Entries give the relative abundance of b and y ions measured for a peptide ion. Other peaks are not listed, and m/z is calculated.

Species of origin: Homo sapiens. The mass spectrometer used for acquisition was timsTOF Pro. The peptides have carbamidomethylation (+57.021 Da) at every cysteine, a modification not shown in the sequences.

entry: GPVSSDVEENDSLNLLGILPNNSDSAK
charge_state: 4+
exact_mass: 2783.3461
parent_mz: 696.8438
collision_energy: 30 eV
mz_values: [428.214, 473.235, 529.777, 621.284, 642.309, 828.452, 832.380, 945.464, 1058.548]
intensity_values: [96, 73, 100, 99, 54, 51, 63, 54, 44]
ion: ["b(5)", "y(9)^2", "y(10)^2", "y(6)", "b(7)", "y(16)^2", "y(8)", "y(9)", "y(10)"]

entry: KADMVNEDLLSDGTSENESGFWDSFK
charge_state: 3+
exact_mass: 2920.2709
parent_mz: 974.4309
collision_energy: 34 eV
mz_values: [381.213, 496.240, 508.740, 545.275, 551.746, 565.282, 673.288, 682.320, 694.822, 716.804, 788.862, 795.839, 829.388, 853.352, 853.383, 886.409, 896.868, 903.388, 910.404, 973.441, 974.926, 1016.472, 1018.442, 1046.952, 1102.484, 1129.556, 1213.526, 1216.527]
intensity_values: [27, 62, 100, 32, 40, 27, 47, 67, 49, 46, 42, 45, 46, 58, 52, 86, 45, 27, 31, 53, 54, 26, 40, 67, 51, 18, 39, 40]
ion: ["y(3)", "y(4)", "b(9)^2", "b(5)", "y(9)^2", "b(10)^2", "y(11)^2", "y(5)", "b(13)^2", "y(12)^2", "b(15)^2", "y(14)^2", "y(6)", "y(15)^2", "b(16)^2", "y(7)", "y(16)^2", "b(8)", "b(17)^2", "y(8)", "b(18)^2", "b(9)", "b(19)^2", "b(20)^2", "y(9)", "b(10)", "b(22)^2", "y(10)"]

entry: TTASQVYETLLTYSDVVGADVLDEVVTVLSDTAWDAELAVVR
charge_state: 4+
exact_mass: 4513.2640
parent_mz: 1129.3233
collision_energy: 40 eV
mz_values: [444.293, 489.230, 565.304, 588.299, 686.420, 751.362, 757.457, 773.399, 872.484, 880.405, 1037.047, 1058.563, 1308.668, 1345.675, 1371.714, 1545.791]
intensity_values: [56, 33, 79, 100, 65, 53, 60, 63, 39, 34, 61, 15, 33, 32, 48, 7]
ion: ["y(4)", "b(5)", "y(10)^2", "b(6)", "y(6)", "b(7)", "y(7)", "y(14)^2", "y(8)", "b(8)", "y(19)^2", "y(9)", "b(12)", "y(12)", "y(26)^2", "y(14)"]

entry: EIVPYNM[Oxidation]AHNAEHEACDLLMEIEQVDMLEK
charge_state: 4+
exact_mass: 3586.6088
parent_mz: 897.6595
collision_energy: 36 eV
mz_values: [243.134, 342.202, 389.239, 520.280, 635.307, 682.825, 693.311, 716.361, 734.375, 795.909, 862.434, 941.896, 991.477, 999.409, 1055.952, 1104.561, 1112.494, 1178.014, 1233.603, 1242.535, 1299.077]
intensity_values: [65, 65, 21, 41, 42, 23, 37, 50, 34, 76, 100, 50, 23, 30, 55, 10, 42, 44, 78, 54, 50]
ion: ["b(2)", "b(3)", "y(3)", "y(4)", "y(5)", "y(11)^2", "b(12)^2", "b(6)", "y(6)", "y(13)^2", "y(7)", "b(16)^2", "y(8)", "b(17)^2", "b(18)^2", "y(9)", "b(19)^2", "b(20)^2", "y(10)", "b(21)^2", "b(22)^2"]

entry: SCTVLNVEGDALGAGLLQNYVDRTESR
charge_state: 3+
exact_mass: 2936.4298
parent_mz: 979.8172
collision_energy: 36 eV
mz_values: [248.070, 349.118, 448.186, 492.241, 561.270, 774.381, 903.424, 960.445, 1018.014, 1082.535, 1189.091, 1223.605]
intensity_values: [67, 46, 66, 34, 49, 68, 24, 100, 56, 64, 52, 62]
ion: ["b(2)", "b(3)", "b(4)", "y(4)", "b(5)", "b(7)", "b(8)", "b(9)", "y(19)^2", "y(20)^2", "y(22)^2", "b(23)^2"]

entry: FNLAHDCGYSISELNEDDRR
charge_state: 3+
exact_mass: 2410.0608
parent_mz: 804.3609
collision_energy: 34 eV
mz_values: [561.274, 623.805, 667.321, 804.359, 804.362, 858.356, 983.421, 1046.486, 1075.482]
intensity_values: [33, 37, 31, 60, 36, 36, 100, 37, 30]
ion: ["y(4)", "y(10)^2", "y(11)^2", "y(6)", "b(14)^2", "b(7)", "y(16)^2", "y(8)", "y(18)^2"]

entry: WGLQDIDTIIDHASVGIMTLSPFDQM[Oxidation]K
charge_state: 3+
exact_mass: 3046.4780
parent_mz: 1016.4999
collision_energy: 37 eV
mz_values: [537.234, 541.763, 781.355, 828.389, 868.387, 983.491, 1090.556, 1213.559]
intensity_values: [99, 50, 93, 78, 31, 100, 75, 46]
ion: ["y(4)", "y(9)^2", "y(6)", "b(7)", "y(7)", "b(18)^2", "b(20)^2", "y(10)"]

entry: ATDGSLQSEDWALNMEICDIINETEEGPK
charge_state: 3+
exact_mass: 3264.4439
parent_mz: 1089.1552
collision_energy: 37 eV
mz_values: [301.187, 430.230, 545.257, 559.272, 660.320, 673.315, 702.819, 789.362, 903.405, 1016.490, 1038.485, 1190.496, 1244.600, 1374.617, 1488.660]
intensity_values: [86, 63, 17, 100, 55, 6, 42, 48, 50, 43, 71, 28, 23, 38, 26]
ion: ["y(3)", "y(4)", "b(6)", "y(5)", "y(6)", "b(7)", "y(12)^2", "y(7)", "y(8)", "y(9)", "y(18)^2", "b(11)", "y(11)", "b(13)", "b(14)"]